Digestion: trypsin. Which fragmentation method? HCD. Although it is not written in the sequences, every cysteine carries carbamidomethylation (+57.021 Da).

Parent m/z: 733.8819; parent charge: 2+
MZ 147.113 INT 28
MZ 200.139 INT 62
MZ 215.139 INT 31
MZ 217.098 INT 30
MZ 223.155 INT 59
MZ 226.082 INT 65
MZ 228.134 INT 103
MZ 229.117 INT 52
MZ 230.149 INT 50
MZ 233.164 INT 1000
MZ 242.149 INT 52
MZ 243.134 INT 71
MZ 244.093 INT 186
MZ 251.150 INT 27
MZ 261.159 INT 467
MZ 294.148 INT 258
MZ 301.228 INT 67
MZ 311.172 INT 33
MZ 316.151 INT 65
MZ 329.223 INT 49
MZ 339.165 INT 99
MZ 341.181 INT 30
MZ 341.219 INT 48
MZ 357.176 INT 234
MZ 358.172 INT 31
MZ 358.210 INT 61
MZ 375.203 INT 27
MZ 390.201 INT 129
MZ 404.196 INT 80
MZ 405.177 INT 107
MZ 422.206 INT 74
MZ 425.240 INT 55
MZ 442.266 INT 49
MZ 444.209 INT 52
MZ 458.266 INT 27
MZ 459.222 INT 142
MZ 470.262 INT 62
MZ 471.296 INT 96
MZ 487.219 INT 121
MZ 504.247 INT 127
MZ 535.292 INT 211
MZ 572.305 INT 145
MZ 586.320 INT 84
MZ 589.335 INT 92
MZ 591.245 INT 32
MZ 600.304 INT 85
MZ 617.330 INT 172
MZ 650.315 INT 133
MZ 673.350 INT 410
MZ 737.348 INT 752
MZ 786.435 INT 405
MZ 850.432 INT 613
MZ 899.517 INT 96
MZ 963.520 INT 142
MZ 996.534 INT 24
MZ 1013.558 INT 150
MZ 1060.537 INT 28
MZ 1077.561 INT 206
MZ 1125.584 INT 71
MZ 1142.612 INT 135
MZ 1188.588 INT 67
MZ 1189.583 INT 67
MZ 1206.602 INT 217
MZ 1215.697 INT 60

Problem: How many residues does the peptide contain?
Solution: 12 amino acid residues.

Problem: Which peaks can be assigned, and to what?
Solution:
- y1+ +K, 147.113
- y2+ +M[Oxidation], 294.148
- y3+ +Q, 422.206
- y4+ +L, 535.292
- y5+ +D, 650.315
- y6+ +S, 737.348
- y7+ +I, 850.432
- y8+ +L, 963.520
- y9+ +N, 1077.561
- y10+ +E, 1206.602
- b2+ +FL, 261.159
- b3+ +E, 390.201
- b4+ +N, 504.247
- b5+ +L, 617.330
- y2-CH4SO+, 230.149
- y3-CH4SO+, 358.210
- y3-H2O+, 404.196
- y3-NH3+, 405.177
- y5-CH4SO+, 586.320
- y6-CH4SO+, 673.350
- y7-CH4SO+, 786.435
- y8-CH4SO+, 899.517
- y9-CH4SO+, 1013.558
- y9-NH3+, 1060.537
- y10-CH4SO+, 1142.612
- y10-H2O+, 1188.588
- y10-NH3+, 1189.583
- b4-NH3+, 487.219
- b5-NH3+, 600.304
- a2+, 233.164
- a5+, 589.335
- int(NL-CO), 200.139
- int(LE-CO), 215.139
- int(EN-H2O), 226.082
- int(NL), 228.134
- int(DL), 229.117
- int(LQ), 242.149
- int(LE), 243.134
- int(EN), 244.093
- int(ISD), 316.151
- int(LEN-H2O), 339.165
- int(NLI), 341.219
- int(LEN), 357.176
- int(SDLQ), 444.209
- int(LENL), 470.262

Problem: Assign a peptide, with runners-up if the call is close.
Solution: FLENLISDLQM[Oxidation]K [99%]